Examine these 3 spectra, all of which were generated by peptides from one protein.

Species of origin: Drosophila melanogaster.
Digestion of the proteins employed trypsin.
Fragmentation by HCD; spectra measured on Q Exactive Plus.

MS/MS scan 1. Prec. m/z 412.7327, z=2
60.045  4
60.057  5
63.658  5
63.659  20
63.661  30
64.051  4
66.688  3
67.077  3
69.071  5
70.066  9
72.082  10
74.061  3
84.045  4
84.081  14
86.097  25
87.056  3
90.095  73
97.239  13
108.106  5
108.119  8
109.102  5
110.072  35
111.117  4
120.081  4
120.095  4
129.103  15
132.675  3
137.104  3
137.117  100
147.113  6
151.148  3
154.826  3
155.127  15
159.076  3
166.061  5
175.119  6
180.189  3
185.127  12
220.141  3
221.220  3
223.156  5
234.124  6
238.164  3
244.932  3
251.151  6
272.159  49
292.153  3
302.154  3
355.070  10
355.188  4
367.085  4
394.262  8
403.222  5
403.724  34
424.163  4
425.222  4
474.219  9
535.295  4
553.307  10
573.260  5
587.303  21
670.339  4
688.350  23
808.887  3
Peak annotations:
60.05 imm(S)
74.06 imm(T)
86.10 imm(L/I)
185.13 y1
238.16 b2
272.16 y2
403.72 prec-H2O++
474.22 y4
535.30 b5-H2O
553.31 b5
587.30 y5
670.34 y6-H2O
688.35 y6
What it could be:
1. K[Label:13C(6)15N(2)]TISDSR[Label:13C(6)15N(4)] [confident, 99%]

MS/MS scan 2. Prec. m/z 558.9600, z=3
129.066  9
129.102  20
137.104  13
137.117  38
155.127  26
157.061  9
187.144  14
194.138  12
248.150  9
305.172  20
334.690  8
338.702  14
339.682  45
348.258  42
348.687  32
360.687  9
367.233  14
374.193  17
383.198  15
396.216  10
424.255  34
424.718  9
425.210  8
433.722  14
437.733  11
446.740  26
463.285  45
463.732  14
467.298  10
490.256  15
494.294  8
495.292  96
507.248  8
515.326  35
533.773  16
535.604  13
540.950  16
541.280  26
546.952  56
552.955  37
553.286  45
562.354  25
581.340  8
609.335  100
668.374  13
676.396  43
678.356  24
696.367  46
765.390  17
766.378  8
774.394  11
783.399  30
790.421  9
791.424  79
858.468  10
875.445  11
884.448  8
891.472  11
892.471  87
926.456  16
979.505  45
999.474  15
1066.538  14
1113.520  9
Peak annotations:
129.07 internal GA
137.12 y1-H2O
155.13 y1
194.14 internal GK[Label:13C(6)15N(2)]
248.15 b5++
305.17 b6++
338.70 y6++
339.68 b7-H2O++
348.26 y3
348.69 b7++
367.23 b3
383.20 b8-H2O++
396.22 y7++
424.26 b4
433.72 b9-H2O++
437.73 y8-H2O++
446.74 y8++
463.29 y4
467.30 a5
490.26 y9++
495.29 b5
533.77 y10++
552.96 prec-H2O+++
553.29 prec-NH3+++
562.35 y5
581.34 a6
609.34 b6
668.37 a7
676.40 y6
678.36 b7-H2O
696.37 b7
765.39 b8-H2O
766.38 b8-NH3
774.39 y7-NH3
783.40 b8
791.42 y7
875.45 y8-NH3
884.45 b9
892.47 y8
979.51 y9
999.47 b10
1066.54 y10
1113.52 b11
What it could be:
1. R[Label:13C(6)15N(4)]SLGANSSTDNVDGK[Label:13C(6)15N(2)]K[Label:13C(6)15N(2)] [confident, 99%]

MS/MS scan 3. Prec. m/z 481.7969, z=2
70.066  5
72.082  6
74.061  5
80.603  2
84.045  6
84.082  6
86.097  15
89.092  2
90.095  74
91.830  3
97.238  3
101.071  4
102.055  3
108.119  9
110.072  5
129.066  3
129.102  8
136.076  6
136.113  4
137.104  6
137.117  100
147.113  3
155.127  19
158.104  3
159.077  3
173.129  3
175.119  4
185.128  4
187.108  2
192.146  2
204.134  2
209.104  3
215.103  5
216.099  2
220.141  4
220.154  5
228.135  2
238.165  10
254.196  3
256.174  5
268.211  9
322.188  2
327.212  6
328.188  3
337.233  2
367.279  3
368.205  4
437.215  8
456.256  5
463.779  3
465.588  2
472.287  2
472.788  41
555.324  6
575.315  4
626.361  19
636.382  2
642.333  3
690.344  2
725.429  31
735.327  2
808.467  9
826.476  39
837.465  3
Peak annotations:
72.08 imm(V)
74.06 imm(T)
84.05 imm(E-H2O)
102.06 imm(E)
137.12 y1-H2O
155.13 y1
220.15 b2-H2O
238.17 b2
256.17 y2
327.21 y3
337.23 b3
456.26 y4
472.79 prec-H2O++
555.32 y5
626.36 y6
636.38 b6
725.43 y7
808.47 b8
826.48 y8
What it could be:
1. K[Label:13C(6)15N(2)]TVAVEATK[Label:13C(6)15N(2)] [confident, 99%]

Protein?
Protein peanut (pnut, P40797).

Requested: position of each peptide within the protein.
KTVAVEATK (182-190), KTISDSR (244-250), RSLGANSSTDNVDGKK (516-531).

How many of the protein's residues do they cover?
The covered part amounts to 32 of 539 residues (6%).